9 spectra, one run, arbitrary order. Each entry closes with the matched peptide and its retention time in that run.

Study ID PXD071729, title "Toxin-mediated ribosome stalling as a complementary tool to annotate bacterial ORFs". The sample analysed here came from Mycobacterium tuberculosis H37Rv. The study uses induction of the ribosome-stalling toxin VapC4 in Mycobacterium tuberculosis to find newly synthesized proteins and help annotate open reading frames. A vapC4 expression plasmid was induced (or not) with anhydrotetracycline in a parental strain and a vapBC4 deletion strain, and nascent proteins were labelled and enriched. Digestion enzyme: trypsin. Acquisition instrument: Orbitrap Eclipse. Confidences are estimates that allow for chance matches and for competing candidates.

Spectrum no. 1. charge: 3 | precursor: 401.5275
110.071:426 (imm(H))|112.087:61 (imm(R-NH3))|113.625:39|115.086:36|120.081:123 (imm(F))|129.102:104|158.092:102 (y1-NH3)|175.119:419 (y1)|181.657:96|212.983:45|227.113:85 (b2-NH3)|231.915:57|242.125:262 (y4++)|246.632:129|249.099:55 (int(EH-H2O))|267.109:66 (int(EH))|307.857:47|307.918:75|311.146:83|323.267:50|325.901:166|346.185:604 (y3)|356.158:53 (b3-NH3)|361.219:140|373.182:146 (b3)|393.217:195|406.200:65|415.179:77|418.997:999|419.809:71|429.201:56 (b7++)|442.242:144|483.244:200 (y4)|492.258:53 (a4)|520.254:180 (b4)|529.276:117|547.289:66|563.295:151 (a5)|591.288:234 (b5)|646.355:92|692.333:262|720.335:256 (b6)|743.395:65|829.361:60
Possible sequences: {"SREFAEHGNR": 0.99}
RT (min): 17.8

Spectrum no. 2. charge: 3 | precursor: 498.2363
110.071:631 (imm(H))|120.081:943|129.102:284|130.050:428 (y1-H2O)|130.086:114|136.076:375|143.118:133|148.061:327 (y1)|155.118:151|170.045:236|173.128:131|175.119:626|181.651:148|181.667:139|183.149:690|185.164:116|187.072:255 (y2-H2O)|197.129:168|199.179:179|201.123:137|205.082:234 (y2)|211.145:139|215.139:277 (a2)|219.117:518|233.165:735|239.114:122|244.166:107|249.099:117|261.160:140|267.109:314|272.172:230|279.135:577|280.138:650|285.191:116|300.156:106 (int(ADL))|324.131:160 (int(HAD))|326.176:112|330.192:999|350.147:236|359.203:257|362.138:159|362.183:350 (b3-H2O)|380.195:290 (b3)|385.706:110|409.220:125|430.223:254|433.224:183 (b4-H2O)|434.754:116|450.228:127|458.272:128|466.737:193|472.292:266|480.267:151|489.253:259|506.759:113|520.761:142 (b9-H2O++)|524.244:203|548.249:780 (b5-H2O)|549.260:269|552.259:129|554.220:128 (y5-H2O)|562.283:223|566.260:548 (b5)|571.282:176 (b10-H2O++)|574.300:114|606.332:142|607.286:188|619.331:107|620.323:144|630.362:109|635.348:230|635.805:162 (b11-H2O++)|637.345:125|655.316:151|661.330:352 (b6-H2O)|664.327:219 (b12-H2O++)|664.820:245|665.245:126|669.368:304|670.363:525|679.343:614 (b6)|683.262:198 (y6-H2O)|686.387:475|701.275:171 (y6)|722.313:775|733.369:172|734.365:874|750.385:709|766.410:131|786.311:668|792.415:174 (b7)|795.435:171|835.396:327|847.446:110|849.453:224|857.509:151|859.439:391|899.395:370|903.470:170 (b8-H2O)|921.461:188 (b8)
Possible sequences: {"EIHADLLEHTEGE": 0.98}
RT (min): 61.6

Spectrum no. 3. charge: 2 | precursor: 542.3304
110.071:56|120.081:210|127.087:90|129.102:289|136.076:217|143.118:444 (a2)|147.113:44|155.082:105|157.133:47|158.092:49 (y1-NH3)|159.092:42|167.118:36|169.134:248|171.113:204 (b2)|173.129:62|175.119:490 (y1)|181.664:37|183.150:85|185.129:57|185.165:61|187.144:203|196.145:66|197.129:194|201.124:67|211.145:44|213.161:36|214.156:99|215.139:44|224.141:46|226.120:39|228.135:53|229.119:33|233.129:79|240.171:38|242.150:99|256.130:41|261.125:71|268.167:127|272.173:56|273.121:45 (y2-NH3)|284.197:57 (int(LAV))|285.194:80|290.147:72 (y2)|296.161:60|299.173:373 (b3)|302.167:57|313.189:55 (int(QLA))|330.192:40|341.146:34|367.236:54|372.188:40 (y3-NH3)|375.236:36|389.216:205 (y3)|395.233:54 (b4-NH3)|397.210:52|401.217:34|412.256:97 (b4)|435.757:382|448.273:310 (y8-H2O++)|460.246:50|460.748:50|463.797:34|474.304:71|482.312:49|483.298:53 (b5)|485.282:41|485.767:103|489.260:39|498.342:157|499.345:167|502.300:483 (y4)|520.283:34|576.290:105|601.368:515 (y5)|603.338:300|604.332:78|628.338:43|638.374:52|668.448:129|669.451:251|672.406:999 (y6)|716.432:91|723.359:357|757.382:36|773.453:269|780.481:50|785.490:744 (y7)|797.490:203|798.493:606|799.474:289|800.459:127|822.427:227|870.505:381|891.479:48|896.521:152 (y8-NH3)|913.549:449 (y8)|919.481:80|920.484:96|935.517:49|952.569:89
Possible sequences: {"AVQLAVLVDR": 0.99}
Probable co-eluting peptide: TLPGIEVLSR (2+, m/z 542.82): 215.139 [b2]; 375.236 [y3]; 474.304 [y4]; 716.432 [y6]; 773.453 [y7]; 870.505 [y8]
RT (min): 90.4

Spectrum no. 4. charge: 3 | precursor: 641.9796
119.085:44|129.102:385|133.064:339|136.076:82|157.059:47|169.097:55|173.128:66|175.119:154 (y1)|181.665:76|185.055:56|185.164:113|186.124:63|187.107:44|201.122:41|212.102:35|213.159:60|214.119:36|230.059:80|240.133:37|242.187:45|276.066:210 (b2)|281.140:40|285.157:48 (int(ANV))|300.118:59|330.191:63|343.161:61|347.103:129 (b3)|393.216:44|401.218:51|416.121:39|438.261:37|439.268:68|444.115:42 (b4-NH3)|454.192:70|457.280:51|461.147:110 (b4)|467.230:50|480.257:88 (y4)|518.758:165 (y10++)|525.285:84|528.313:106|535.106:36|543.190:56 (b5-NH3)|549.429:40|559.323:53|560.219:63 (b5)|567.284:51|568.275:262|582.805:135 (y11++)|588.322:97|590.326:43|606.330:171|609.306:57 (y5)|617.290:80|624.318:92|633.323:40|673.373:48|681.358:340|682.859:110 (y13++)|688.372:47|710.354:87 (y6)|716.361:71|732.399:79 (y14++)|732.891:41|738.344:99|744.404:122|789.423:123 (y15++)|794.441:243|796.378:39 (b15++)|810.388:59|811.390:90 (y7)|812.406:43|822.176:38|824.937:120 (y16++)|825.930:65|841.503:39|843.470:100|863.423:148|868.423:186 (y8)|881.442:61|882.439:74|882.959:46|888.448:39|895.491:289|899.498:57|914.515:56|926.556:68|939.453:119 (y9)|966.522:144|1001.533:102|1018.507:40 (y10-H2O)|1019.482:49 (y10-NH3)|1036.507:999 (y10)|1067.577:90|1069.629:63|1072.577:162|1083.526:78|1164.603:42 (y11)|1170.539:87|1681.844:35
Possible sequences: {"C(cam)DANVSLKPAGTTEFGTR": 0.99}
RT (min): 71.2

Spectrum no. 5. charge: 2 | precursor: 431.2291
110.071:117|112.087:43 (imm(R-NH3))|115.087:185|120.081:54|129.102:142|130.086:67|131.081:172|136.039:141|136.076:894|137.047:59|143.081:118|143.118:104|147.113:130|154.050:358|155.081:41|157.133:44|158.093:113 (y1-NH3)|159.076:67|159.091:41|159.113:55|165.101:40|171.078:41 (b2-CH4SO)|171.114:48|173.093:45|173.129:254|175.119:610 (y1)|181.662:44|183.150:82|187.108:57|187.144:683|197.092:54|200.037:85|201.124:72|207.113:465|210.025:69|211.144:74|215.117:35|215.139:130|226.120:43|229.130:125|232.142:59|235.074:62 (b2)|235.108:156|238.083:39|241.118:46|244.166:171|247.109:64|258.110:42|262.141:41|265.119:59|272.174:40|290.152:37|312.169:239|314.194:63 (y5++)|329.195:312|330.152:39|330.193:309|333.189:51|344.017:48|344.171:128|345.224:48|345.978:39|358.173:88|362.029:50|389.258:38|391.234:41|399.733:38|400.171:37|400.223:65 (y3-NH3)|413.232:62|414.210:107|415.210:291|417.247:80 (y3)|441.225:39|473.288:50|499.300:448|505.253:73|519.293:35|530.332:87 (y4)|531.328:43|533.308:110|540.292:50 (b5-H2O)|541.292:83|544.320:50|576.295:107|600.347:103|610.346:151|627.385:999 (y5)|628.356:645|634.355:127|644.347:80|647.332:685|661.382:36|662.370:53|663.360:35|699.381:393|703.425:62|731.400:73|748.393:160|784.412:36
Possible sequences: {"SM(ox)PLLER": 0.95}
Probable co-eluting peptide: TIAAC(cam)GLR (2+, m/z 431.23): 215.139 [b2]; 345.224 [y3]; 505.253 [y4]; 576.295 [y5]; 647.332 [y6]
RT (min): 41.5

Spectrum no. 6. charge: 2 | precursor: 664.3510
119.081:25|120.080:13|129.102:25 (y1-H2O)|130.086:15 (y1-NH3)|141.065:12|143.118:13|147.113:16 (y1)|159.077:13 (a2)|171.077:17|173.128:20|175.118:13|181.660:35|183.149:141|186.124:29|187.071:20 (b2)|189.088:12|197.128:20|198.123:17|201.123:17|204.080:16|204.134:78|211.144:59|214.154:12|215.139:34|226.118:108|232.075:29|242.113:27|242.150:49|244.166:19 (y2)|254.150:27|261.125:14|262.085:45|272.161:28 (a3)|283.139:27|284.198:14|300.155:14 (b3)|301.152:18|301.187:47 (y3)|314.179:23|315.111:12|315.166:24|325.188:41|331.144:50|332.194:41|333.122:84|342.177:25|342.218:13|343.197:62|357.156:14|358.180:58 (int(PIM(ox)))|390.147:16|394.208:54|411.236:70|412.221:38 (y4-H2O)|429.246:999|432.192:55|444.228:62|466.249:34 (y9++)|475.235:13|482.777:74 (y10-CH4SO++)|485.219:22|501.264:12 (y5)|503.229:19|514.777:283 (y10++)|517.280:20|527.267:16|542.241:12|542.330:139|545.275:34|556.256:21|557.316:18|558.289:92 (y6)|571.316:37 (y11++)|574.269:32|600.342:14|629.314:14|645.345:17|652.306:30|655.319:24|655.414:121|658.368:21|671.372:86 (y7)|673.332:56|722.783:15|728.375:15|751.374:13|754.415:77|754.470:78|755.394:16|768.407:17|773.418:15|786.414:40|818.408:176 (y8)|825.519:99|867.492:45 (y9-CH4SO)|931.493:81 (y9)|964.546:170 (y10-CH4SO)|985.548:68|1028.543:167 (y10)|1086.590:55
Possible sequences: {"ADIPIM(ox)LGAEGPK": 0.99}
Probable co-eluting peptide: AGITC(cam)AVLIPQGK (2+, m/z 664.37): 204.134 [y2]; 242.150 [b3]; 332.194 [y3]; 343.197 [b4]; 429.246 [y4]; 503.229 [b5]; 542.330 [y5]; 574.269 [b6]; 655.414 [y6]; 673.332 [b7]; 786.414 [b8]; 825.519 [y8]; 985.548 [y9]; 1086.590 [y10]
RT (min): 79.3

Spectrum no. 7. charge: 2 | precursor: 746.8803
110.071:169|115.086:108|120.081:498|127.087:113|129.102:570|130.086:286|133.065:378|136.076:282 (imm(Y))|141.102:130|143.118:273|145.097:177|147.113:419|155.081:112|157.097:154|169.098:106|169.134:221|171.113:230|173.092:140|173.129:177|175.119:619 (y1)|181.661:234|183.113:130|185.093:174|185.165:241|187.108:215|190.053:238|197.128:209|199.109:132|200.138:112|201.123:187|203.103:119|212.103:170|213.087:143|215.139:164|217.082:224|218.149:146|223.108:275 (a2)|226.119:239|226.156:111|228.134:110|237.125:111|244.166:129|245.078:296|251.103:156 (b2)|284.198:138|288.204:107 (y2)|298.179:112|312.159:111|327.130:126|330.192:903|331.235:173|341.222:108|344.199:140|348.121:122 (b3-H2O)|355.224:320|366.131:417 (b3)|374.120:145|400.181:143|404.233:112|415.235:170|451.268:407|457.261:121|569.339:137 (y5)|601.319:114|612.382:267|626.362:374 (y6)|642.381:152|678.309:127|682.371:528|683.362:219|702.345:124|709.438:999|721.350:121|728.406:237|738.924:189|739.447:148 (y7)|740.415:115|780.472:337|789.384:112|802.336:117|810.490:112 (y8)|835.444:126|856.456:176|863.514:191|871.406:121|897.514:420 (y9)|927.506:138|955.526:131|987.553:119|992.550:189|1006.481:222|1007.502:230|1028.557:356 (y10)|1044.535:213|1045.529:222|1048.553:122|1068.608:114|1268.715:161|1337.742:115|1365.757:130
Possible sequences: {"SYDVMSAIGPSPLR": 0.99}
RT (min): 94.4

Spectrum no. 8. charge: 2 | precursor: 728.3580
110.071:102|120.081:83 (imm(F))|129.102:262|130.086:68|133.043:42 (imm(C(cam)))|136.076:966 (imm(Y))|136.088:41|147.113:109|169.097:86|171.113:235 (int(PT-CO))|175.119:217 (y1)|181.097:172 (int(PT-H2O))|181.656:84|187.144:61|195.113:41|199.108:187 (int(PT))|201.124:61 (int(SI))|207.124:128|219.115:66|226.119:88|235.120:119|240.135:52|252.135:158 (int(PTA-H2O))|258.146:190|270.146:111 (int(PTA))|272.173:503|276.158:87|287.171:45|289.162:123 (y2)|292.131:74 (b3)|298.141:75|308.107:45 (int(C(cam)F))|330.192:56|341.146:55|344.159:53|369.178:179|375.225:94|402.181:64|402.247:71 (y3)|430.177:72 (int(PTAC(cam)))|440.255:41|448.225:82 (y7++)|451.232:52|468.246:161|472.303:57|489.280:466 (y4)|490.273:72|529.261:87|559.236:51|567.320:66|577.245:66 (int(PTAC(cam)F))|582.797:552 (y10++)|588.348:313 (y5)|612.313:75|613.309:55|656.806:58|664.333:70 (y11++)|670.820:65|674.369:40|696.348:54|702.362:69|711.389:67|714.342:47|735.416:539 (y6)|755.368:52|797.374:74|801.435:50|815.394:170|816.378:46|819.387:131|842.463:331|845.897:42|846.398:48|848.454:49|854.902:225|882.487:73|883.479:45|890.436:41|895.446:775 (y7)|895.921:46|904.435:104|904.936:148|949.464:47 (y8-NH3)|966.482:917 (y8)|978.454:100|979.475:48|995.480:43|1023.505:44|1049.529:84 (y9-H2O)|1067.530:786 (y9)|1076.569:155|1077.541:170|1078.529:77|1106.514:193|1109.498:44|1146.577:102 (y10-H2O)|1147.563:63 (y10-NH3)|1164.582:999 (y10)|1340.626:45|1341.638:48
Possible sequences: {"AGYPTAC(cam)FVSINR": 0.99}
RT (min): 80.7

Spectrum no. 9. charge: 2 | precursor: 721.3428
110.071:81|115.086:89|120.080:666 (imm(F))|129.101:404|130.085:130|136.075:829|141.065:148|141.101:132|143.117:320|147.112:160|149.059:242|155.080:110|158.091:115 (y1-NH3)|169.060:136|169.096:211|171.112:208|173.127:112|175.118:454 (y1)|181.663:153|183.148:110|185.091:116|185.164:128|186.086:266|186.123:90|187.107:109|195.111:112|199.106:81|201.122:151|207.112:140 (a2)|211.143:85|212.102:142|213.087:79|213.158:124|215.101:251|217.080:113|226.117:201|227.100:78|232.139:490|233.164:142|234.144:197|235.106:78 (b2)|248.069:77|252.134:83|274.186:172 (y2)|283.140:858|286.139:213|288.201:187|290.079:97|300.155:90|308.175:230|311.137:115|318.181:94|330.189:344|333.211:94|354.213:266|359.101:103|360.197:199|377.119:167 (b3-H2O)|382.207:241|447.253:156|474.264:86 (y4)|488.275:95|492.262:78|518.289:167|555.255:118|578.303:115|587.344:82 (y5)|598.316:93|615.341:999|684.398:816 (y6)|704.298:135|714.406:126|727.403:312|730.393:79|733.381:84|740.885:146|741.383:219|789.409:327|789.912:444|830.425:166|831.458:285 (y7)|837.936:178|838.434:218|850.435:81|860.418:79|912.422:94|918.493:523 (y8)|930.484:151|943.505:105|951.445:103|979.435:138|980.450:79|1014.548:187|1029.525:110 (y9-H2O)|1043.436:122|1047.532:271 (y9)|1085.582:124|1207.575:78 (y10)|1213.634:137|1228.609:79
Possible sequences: {"FSC(cam)ESFPLAEVR": 0.99}
RT (min): 93.0